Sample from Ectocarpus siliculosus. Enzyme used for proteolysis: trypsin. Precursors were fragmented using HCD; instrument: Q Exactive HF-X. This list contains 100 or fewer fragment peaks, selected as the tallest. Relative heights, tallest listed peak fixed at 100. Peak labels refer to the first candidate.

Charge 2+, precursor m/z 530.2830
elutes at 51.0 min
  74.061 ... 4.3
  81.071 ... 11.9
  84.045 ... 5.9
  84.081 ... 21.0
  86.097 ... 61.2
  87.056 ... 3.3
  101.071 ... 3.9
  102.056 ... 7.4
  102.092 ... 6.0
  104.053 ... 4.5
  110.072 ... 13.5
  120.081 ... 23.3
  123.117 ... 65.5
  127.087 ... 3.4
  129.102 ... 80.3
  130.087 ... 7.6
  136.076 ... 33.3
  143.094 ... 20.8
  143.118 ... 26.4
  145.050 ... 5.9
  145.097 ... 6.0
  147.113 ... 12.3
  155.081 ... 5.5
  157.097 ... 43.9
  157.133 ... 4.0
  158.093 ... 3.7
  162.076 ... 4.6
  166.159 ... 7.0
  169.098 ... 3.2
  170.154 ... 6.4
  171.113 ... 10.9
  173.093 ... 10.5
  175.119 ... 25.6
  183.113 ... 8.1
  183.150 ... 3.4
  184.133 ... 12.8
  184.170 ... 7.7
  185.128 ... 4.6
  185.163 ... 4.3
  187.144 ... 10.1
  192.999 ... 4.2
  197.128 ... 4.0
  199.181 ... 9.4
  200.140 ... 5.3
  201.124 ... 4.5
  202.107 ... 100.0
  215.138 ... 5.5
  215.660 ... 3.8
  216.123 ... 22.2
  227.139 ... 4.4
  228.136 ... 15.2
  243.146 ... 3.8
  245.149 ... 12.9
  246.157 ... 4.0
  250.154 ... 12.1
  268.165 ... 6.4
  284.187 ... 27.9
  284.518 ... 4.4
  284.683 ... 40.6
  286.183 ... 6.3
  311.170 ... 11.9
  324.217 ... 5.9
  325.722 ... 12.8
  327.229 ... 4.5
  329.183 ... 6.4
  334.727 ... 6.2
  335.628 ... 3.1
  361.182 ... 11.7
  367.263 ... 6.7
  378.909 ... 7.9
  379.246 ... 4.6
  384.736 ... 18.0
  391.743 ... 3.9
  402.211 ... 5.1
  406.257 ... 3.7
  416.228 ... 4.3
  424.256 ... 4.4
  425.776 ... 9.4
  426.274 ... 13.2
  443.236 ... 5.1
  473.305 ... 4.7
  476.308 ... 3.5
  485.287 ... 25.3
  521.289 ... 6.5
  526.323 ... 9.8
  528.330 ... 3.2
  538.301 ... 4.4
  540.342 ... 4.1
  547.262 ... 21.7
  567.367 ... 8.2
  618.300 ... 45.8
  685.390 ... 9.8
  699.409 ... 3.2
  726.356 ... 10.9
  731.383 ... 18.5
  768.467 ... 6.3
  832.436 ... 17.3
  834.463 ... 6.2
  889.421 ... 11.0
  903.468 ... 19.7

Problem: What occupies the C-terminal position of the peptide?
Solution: R, that is, arginine.

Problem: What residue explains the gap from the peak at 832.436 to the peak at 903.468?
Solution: Gap: 71.032 | Match: alanine (A) | Residue mass: 71.037

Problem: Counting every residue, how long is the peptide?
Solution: Residue count: 10.

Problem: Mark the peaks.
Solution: 175.12 -> y1+ +R, 361.18 -> y3+ +GE, 547.26 -> y4+ +W, 618.30 -> y5+ +A, 731.38 -> y6+ +I, 832.44 -> y7+ +T, 903.47 -> y8+ +A, 157.10 -> b2+ +GV, 228.14 -> b3+ +A, 329.18 -> b4+ +T, 158.09 -> y1-NH3+, 443.24 -> y8-H2O++, 311.17 -> b4-H2O+, 424.26 -> b5-H2O+, 129.10 -> a2+, 200.14 -> a3+, 74.06 -> Imm-T, 84.05 -> Imm-E-H2O, 86.10 -> Imm-L/I, 102.06 -> Imm-E

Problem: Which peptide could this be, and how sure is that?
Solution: GVATIAWGER (high)

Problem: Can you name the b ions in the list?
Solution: b2, b3 and b4.